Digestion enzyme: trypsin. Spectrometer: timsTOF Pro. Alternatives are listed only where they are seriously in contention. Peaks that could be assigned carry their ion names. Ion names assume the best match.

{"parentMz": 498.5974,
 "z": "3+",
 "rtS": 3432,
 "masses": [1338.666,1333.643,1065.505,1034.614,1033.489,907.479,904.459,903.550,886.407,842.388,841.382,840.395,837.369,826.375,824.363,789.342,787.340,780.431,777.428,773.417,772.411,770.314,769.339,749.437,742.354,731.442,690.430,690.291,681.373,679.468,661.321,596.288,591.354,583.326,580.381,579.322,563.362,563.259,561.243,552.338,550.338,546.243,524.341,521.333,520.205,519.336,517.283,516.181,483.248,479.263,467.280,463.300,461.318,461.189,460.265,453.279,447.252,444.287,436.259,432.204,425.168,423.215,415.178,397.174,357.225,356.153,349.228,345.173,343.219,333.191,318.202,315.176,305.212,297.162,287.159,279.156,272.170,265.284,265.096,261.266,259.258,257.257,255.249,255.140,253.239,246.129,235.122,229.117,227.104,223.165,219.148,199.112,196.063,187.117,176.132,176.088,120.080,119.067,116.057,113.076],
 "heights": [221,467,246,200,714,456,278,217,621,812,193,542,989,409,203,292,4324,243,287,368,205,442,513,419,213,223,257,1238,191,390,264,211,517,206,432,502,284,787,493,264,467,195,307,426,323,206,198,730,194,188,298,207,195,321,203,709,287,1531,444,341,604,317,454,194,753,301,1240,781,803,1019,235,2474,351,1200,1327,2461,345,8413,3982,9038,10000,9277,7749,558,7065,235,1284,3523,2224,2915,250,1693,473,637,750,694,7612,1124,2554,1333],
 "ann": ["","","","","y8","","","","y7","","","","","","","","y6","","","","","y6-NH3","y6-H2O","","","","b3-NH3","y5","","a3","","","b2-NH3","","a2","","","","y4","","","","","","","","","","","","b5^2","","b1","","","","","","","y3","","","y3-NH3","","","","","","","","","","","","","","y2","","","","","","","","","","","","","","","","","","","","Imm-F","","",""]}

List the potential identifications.
(+304.21)-RFVPEEC(+57.02)PR, probability 99%

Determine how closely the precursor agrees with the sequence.
From the calculated m/z, 498.6000, an error of -5.2 ppm follows.

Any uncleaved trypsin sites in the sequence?
Uncut after R1; total 1.